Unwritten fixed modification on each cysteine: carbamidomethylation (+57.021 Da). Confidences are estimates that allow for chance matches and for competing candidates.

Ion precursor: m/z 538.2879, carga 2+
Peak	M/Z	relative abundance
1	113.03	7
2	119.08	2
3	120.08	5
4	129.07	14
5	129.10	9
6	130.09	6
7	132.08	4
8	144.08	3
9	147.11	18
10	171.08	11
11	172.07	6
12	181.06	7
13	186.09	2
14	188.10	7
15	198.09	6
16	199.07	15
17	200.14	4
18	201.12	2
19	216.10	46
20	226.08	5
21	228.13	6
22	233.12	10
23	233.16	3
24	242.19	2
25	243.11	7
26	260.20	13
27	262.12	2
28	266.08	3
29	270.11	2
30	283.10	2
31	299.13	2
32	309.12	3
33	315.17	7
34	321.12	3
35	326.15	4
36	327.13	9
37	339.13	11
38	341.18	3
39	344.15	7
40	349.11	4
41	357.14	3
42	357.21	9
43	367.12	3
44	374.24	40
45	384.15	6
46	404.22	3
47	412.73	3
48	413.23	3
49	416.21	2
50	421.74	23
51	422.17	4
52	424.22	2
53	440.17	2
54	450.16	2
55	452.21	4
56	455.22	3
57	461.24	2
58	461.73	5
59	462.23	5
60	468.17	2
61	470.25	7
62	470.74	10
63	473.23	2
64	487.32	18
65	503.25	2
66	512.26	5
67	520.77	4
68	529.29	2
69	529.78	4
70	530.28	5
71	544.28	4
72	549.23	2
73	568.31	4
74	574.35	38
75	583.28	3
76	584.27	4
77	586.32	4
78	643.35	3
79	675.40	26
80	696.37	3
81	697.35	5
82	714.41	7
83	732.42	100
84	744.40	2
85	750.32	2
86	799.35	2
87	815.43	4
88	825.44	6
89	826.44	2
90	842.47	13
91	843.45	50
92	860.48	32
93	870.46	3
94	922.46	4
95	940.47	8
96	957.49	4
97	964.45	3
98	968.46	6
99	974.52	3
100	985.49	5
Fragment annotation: y1-H2O (129.10); y1-NH3 (130.09); y1 (147.11); internal-QG (186.09); a2 (188.10); b2-H2O (198.09); b2-NH3 (199.07); internal-IN-CO (200.14); internal-SI (201.12); b2 (216.10); internal-IN (228.13); y2-H2O (242.19); internal-NQ (243.11); y2 (260.20); internal-SIN (315.17); b3-H2O (326.15); b3-NH3 (327.13); b3 (344.15); y3-NH3 (357.21); y3 (374.24); b4-NH3 (384.15); internal-TSIN (416.21); y8-H2O 2+ (421.74); y4 (487.32); prec-H2O 2+ (529.29); prec-NH3 2+ (529.78); y5 (574.35); y6 (675.40); y7-H2O (714.41); y7 (732.42); b8-NH3 (799.35); y8-H2O (842.47); y8-NH3 (843.45); y8 (860.48); y9-NH3 (957.49); y9 (974.52)
Putative peptide: TNQGTSINLK (confidence 99%)
Calculated monoisotopic mass: 1074.5669 Da
Precursor mass error: -5.3 ppm
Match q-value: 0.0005
Protein: DNA-directed RNA polymerase subunit beta (rpoB, A5FIJ3)
Organism: Flavobacterium johnsoniae
Residues whose order the peaks leave open: none

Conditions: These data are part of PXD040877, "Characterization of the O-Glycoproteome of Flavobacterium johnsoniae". The sample was sourced from Flavobacterium johnsoniae UW101. The sample: strain: UW101; material: soluble fraction; extract: SDS-PAGE gel bands, trypsin digest. enzyme=trypsin. The spectra were recorded on Orbitrap Fusion Lumos.